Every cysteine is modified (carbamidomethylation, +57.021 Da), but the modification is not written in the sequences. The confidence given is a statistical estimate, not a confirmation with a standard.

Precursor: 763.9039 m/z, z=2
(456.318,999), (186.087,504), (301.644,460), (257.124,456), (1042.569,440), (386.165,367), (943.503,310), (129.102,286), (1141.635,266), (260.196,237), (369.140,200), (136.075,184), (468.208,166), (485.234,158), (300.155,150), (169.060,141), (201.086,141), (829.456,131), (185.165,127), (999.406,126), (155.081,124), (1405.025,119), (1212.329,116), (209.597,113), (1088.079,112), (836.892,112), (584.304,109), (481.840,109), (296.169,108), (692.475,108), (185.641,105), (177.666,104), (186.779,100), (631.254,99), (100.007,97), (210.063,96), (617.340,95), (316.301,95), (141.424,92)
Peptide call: ANAEVVNNCVPVLK
Est. probability: 99%
Modifications: only the fixed ones; Error: +0.6 ppm; Matched intensity: 64%; Backbone bonds with an ion: 8 of 13; Order not fixed by the main ion series: A1-N2, N8-V10, P11-V12, L13-K14
Annotation: y4 at 456.32, b2 at 186.09, b3 at 257.12, y9 at 1042.57, b4 at 386.17, y8 at 943.50, y1-H2O at 129.10, y10 at 1141.64, y2 at 260.20, b4-NH3 at 369.14, b5-NH3 at 468.21, b5 at 485.23, internal AEV at 300.16, b2-NH3 at 169.06, internal AE at 201.09, y7 at 829.46, b6 at 584.30

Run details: Protease for the digest: trypsin. Mass spectrometer: Q Exactive HF-X. Fragmentation method: HCD.